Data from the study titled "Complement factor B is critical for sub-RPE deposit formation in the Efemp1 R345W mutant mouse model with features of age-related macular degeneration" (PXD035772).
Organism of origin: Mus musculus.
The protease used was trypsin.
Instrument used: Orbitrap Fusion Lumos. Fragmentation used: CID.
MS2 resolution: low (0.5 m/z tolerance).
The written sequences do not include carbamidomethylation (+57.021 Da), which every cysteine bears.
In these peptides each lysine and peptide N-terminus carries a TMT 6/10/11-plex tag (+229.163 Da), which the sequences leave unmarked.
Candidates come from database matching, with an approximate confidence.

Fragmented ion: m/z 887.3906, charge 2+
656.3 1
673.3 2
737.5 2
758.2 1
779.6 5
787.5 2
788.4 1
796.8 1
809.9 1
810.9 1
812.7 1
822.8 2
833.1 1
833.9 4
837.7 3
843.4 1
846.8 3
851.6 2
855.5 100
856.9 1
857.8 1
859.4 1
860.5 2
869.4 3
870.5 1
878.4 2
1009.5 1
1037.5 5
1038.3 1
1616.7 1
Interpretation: PYNCCLPAM(ox)SCR [0.60]
Precursor neutral mass: 1772.767 Da
Ion assignments:
y6	737.5
b6	1037.5
b6 iso1	1038.3